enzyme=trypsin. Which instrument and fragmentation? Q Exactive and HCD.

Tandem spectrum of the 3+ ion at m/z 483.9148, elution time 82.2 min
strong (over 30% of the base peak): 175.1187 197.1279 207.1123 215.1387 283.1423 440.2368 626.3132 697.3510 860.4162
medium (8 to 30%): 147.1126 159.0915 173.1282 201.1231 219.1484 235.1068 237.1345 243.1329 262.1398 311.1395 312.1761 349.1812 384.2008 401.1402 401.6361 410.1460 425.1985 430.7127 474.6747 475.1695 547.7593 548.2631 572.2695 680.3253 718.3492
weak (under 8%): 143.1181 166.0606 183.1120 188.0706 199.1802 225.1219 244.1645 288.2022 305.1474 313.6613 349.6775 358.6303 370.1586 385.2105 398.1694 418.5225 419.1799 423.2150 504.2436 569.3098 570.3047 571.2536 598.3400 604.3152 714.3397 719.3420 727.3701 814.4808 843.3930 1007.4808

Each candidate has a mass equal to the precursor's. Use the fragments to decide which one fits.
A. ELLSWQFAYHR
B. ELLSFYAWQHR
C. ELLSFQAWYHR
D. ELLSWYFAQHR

It is B, ELLSFYAWQHR. Match counts for b and y ions: 7 for A, 13 for B, 9 for C and 8 for D.

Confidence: 0.99
Assignments: 175.1187 -> y1, 312.1761 -> y2, 440.2368 -> y3, 626.3132 -> y4, 313.6613 -> y4++, 697.3510 -> y5, 349.1812 -> y5++, 860.4162 -> y6, 430.7127 -> y6++, 1007.4808 -> y7, 504.2436 -> y7++, 547.7593 -> y8++, 243.1329 -> b2, 423.2150 -> y3-NH3, 305.1474 -> y4-NH3++, 680.3253 -> y5-NH3, 843.3930 -> y6-NH3, 225.1219 -> b2-H2O, 215.1387 -> a2, 173.1282 -> LS-CO internal, 183.1120 -> LS-H2O internal, 201.1231 -> LS internal, 207.1123 -> SF-CO internal, 235.1068 -> SF internal, 283.1423 -> FY-CO internal, 311.1395 -> FY internal, 398.1694 -> SFY internal, 159.0915 -> imm(W), 548.2631 -> y8++ isotope